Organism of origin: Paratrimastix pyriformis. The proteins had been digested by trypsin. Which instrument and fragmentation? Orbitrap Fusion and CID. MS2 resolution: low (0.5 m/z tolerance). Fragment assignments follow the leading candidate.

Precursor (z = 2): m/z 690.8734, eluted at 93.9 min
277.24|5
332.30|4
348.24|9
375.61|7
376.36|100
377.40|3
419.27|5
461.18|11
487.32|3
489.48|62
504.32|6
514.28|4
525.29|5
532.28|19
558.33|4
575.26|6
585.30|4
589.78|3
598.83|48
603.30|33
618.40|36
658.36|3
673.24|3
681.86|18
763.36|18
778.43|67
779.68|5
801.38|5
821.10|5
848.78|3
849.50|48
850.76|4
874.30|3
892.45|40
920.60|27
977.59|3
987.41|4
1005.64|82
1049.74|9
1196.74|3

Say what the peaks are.
| m/z | ion |
|---|---|
| 332.30 | b3 |
| 376.36 | y1 |
| 377.40 | y1 isotope |
| 461.18 | b4 |
| 489.48 | y2 |
| 504.32 | a5 |
| 514.28 | b5-H2O |
| 525.29 | y7 2+ |
| 532.28 | b5 |
| 575.26 | a6 |
| 585.30 | b6-H2O |
| 598.83 | y8 2+ |
| 603.30 | b6 |
| 618.40 | y3 |
| 681.86 | p-H2O 2+ |
| 763.36 | b7 |
| 778.43 | y4 |
| 849.50 | y5 |
| 874.30 | b8-H2O |
| 892.45 | b8 |
| 920.60 | y6 |
| 977.59 | a9 |
| 987.41 | b9-H2O |
| 1005.64 | b9 |
| 1049.74 | y7 |
| 1196.74 | y8 |

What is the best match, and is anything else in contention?
AIFEAAC[+57.0215]ELK[+229.1629]
Estimated probability: 99%
Lower-ranked matches: none close

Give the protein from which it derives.
pyruvate, phosphate dikinase (PAPYR_9710, A0ABQ8UCJ7), residues 732 to 741 (other genes whose proteins hold it: 1).